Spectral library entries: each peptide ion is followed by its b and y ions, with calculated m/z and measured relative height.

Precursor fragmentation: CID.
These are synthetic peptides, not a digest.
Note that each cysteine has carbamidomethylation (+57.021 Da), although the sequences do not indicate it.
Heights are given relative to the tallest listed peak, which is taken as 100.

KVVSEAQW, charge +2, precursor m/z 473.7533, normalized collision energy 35
205.097	79	y1
228.171	4	b2
327.239	30	b3
333.156	6	y2
371.708	4	b7^2
404.193	14	y3
414.271	8	b4
533.235	3	y4
543.314	20	b5
614.351	12	b6
620.267	30	y5
719.336	5	y6
742.409	100	b7
818.404	6	y7

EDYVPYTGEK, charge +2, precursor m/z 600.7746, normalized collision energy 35
408.140	5	b3
507.209	10	b4
694.341	100	y6
793.409	5	y7
956.472	3	y8

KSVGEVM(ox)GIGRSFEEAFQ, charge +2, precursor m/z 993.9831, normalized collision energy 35
294.145	2	y2
494.225	3	y4
501.267	4	b5
600.335	5	b6
609.319	2	b12^2
623.267	2	y5
682.853	1	b13^2
743.853	1	y13^2
747.371	10	b7
770.336	2	y6
804.392	2	b8
811.896	19	b15^2
836.885	3	y15^2
847.414	39	b16^2
857.368	3	y7
886.420	2	y16^2
917.476	7	b9
920.949	100	b17^2
929.936	7	y17^2
974.498	3	b10
1013.469	3	y8
1070.490	22	y9
1130.599	5	b11
1183.574	4	y10
1217.631	2	b12
1240.596	14	y11
1364.699	5	b13
1387.631	7	y12
1486.699	6	y13
1493.742	6	b14
1622.784	2	b15
1672.764	5	y15
1693.821	4	b16
1840.890	2	b17
1858.864	2	y17